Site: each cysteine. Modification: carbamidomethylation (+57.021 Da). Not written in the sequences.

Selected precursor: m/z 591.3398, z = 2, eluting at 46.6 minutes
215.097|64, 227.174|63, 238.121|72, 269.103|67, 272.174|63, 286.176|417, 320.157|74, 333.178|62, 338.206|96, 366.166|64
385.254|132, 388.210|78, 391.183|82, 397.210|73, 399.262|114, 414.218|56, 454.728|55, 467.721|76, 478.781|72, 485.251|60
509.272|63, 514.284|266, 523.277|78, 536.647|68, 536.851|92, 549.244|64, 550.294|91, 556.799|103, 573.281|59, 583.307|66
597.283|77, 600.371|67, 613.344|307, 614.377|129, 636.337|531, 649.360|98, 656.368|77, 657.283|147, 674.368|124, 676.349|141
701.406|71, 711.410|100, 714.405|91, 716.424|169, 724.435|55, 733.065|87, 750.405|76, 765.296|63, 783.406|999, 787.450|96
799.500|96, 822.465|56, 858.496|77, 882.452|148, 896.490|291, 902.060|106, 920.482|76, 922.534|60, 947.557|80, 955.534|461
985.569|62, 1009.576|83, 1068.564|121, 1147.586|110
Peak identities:
- 636.337: y5
- 783.406: y6
- 896.490: y7
- 1009.576: y8
- 286.176: b3
- 399.262: b4
Likeliest peptide: TALIFFVDQK
Estimated confidence: highly likely, 90%
Mods: none; Molecular formula: C57H88N12O15; Monoisotopic mass: 1180.6492 Da; Error: +13.4 ppm

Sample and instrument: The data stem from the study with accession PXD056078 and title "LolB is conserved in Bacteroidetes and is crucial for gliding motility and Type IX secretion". Derived from Flavobacterium johnsoniae. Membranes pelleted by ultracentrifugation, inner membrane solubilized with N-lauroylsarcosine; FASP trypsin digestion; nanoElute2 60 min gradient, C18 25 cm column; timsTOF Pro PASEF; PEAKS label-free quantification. The digest was prepared with trypsin. Recorded on timsTOF Pro.